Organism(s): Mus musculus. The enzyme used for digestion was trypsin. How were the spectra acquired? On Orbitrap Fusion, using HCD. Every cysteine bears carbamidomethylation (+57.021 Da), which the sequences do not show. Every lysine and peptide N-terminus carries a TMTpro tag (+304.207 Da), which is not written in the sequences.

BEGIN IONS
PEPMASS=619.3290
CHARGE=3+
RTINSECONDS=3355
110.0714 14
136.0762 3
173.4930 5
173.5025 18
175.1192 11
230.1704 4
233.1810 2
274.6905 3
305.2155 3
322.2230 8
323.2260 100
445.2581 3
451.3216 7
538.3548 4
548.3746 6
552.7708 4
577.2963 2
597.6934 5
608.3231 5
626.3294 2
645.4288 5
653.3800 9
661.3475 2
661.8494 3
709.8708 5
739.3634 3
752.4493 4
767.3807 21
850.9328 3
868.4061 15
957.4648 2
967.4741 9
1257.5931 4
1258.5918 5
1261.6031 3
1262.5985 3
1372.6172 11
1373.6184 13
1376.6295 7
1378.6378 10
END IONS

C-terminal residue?
Lysine, written K.

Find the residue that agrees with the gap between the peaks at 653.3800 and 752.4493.
The two peaks differ by 99.0693; this matches valine (V), residue mass 99.0684.

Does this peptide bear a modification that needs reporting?
No, nothing to report.

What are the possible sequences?
SSEMEVHVDSK (confident, 99%)

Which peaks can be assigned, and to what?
{"110.0714": "imm H", "305.2155": "tag ion", "445.2581": "y5^2", "451.3216": "y1", "538.3548": "y2", "552.7708": "b7^2", "608.3231": "b3", "653.3800": "y3", "739.3634": "b4", "752.4493": "y4", "868.4061": "b5", "967.4741": "b6"}

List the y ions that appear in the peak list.
y1, y2, y3, y4 and y5.

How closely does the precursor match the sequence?
Referenced to the computed m/z of 619.3287, the error is +0.5 ppm.